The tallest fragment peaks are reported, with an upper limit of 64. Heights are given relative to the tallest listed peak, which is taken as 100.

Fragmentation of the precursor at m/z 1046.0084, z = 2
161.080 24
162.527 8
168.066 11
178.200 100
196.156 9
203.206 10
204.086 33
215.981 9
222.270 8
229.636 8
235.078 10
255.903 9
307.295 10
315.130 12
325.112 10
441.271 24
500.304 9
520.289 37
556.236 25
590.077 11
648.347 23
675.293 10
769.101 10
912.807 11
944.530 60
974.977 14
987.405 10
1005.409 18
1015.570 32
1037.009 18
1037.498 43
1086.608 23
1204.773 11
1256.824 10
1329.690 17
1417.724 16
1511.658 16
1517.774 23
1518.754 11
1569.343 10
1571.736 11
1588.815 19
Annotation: int NEA = 315.130, y4 = 520.289, b6-H2O = 556.236, y5 = 648.347, b7 = 675.293, y8 = 944.530, b10-H2O = 987.405, b10 = 1005.409, y9 = 1015.570, precursor-H2O(2+) = 1037.009, precursor-NH3(2+) = 1037.498, y10 = 1086.608, y12 = 1329.690, y14 = 1517.774, b16 = 1571.736, y15 = 1588.815
Possible peptides:
- [+42.0106]-TSNGTATSNEAAPAKQPTFR (fairly confident, 90%)
Modifications: acetylation on the N-terminus
Precursor error: -0.3 ppm
Matched intensity: 48%
Bonds covered: 9 of 19
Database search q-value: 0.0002
From protein: inorganic diphosphatase (LOC112290549, A9SZJ2)
Residues: 2-21
Protein's organism: Physcomitrium patens
Neutral mass: 2090.002 Da
Stretches of unproven order: T1-T5, N9-E10, P13-K15, P17-R20

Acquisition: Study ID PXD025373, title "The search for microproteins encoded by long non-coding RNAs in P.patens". The sample was prepared from Physcomitrium patens. Endogenous peptide extraction as described previously; LC-MS/MS on a Q Exactive HF. Recorded for this sample: material: gametophore; extract: endogenous peptides. Measurement was carried out with no protease digestion. Instrument = Q Exactive HF; fragmentation = HCD.